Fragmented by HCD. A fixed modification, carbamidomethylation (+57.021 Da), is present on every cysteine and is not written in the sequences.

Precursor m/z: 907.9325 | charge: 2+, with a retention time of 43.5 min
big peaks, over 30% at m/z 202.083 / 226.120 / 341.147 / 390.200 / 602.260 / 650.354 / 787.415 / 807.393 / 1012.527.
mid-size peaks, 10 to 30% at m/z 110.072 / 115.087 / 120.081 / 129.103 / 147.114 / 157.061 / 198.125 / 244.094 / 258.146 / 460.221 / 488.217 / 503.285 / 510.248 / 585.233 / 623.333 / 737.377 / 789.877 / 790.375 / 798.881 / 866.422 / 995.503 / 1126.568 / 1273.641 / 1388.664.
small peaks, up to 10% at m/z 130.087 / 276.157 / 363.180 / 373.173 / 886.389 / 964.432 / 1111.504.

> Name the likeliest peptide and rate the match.
SNPQDFNPQHFLNEK (high)

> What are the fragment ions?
{"147.114": "y1+", "276.157": "y2+", "390.200": "y3+", "503.285": "y4+", "650.354": "y5+", "787.415": "y6+", "1012.527": "y8+", "1126.568": "y9+", "1273.641": "y10+", "1388.664": "y11+", "807.393": "y13++", "202.083": "b2+", "129.103": "y1-H2O+", "130.087": "y1-NH3+", "258.146": "y2-H2O+", "373.173": "y3-NH3+", "995.503": "y8-NH3+", "798.881": "y13-NH3++", "198.125": "int PQ-CO", "226.120": "int PQ", "244.094": "int QD", "341.147": "int PQD", "363.180": "int PQH", "488.217": "int PQDF", "510.248": "int PQHF", "602.260": "int PQDFN", "623.333": "int PQHFL", "737.377": "int PQHFLN", "110.072": "immonium H", "120.081": "immonium F"}

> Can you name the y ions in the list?
y1, y2, y3, y4, y5, y6, y8, y9, y10, y11 and y13.

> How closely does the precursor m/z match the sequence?
Taking 907.9265 as the calculated m/z, the error equals +6.7 ppm.

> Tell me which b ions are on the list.
b2.

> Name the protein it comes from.
Cytochrome P450 2A6 (CYP2A6, P11509), residues 406 to 420.